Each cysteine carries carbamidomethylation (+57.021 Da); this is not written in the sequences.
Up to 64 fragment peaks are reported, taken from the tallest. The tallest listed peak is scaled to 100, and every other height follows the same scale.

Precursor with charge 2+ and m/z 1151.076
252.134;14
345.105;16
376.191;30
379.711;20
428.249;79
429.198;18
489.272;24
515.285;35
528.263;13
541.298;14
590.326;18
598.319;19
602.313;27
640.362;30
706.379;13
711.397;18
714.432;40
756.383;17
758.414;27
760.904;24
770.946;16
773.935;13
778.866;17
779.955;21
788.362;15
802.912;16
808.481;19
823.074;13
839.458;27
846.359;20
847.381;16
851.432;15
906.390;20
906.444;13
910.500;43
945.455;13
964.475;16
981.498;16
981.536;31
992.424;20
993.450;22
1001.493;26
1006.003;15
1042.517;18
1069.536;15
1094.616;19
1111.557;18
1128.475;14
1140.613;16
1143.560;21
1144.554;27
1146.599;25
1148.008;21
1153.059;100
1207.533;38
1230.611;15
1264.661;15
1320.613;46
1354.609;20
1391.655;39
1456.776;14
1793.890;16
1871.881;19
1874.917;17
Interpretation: ALDAGIVAQAALDVFCEEPPSK
Reliability: 99%
Modified residues: only the fixed ones | Elemental formula: C101H161N25O34S | Calculated monoisotopic mass: 2300.1358 Da | Share of listed intensity explained: 31% | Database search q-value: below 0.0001 | Protein: D-3-phosphoglycerate dehydrogenase 2, chloroplastic (PGDH2, O04130) | Protein positions: 324-345 | Protein's organism: Arabidopsis thaliana | Neutral mass: 2300.137 Da | Order not shown by the fragments: A1-D3, A4-I6, D13-V14, C16-E18, P19-K22
Peak assignments: 428.249 -> y4; 541.298 -> b6; 640.362 -> b7; 711.397 -> b8; 839.458 -> b9; 846.359 -> y7; 910.500 -> b10; 981.536 -> b11; 993.450 -> y8; 1001.493 -> y19^2; 1094.616 -> b12; 1207.533 -> y10; 1320.613 -> y11; 1391.655 -> y12

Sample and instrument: Sample from Arabidopsis thaliana. The sample: extract: IgG bead affinity purification, in-gel tryptic digest. The proteins underwent trypsin digestion. Spectrometer: maXis.